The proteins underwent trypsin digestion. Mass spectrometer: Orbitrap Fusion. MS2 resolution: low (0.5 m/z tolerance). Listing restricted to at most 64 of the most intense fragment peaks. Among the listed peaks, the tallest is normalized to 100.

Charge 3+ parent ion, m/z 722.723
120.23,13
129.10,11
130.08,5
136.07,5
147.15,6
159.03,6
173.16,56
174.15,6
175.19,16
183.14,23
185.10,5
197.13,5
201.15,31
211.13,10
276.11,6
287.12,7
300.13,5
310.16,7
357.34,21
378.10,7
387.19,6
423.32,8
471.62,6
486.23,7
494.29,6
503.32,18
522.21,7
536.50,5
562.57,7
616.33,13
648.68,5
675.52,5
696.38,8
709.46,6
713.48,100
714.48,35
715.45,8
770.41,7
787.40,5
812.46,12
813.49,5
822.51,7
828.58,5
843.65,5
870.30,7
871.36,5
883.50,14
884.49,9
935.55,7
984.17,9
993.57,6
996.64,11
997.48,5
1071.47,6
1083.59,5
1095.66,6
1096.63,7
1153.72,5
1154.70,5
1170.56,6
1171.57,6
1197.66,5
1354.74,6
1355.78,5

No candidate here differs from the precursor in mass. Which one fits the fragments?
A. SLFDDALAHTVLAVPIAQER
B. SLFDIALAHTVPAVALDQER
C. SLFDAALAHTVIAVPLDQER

A: SLFDDALAHTVLAVPIAQER. Matching the b and y ions to the spectrum gives 15 for A, 3 for B and 3 for C.

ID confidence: 99%
Interpreted peaks:
ion	m/z
y(6)	713.48
a(2)	173.16
y(6) 13C	714.48
b(2)	201.15
b(2)-H2O	183.14
y(6)++	357.34
y(4)	503.32
y(1)	175.19
y(8)	883.50
Imm-F	120.23
y(5)	616.33
y(7)	812.46
y(9)	996.64
y(8) 13C	884.49
y(6)-NH3	696.38
b(10)	1071.47
b(11)	1170.56
b(13)	1354.74
y(10)	1095.66
b(13) 13C	1355.78
b(10)++	536.50
y(7) 13C	813.49
y(9) 13C	997.48